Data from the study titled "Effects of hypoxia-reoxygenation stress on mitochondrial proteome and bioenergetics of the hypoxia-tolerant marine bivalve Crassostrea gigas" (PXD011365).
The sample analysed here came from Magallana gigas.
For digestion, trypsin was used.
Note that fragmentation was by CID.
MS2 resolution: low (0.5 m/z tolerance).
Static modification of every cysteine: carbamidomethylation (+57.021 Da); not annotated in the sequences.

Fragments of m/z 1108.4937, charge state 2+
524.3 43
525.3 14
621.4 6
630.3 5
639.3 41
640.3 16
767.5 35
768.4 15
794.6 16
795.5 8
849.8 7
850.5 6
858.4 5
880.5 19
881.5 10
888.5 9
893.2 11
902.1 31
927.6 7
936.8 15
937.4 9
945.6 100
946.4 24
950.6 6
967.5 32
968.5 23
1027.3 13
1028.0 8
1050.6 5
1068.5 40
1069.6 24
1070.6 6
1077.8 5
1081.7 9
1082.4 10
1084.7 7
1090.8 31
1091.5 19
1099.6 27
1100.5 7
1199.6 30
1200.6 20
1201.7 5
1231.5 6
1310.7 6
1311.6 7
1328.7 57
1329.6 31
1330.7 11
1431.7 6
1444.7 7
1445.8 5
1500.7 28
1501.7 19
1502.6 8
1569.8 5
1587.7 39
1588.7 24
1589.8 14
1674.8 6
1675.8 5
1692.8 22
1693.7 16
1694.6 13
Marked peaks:
945.6  y17^2
1328.7  y11
524.3  y4
639.3  y5
1068.5  y9
1587.7  y14
767.5  y6
967.5  y8
1329.6  y11 isotope
902.1  y16^2
1199.6  y10
1500.7  y13
1099.6  precursor-18^2
1588.7  y14 isotope
1069.6  y9 isotope
968.5  y8 isotope
1692.8  b15
1200.6  y10 isotope
880.5  y7
1501.7  y13 isotope
1693.7  b15 isotope
640.3  y5 isotope
794.6  y14^2
768.4  y6 isotope
525.3  y4 isotope
1027.3  y18^2
881.5  y7 isotope
888.5  b8
1311.6  y11-17
1310.7  y11-18
621.4  y5-18
1431.7  b13-18
1231.5  b11-18
950.6  y8-17
1674.8  b15-18
858.4  y15^2
1050.6  y9-18
1569.8  y14-18
Possible identities:
  YYSSQSGDEMTSLKDYVSR 0.99
Molecular formula: C94H142N24O36S; Theoretical neutral mass: 2214.9739 Da; Mass error: -0.5 ppm; Explained intensity: 77%; Cleavages seen: 14 of 18; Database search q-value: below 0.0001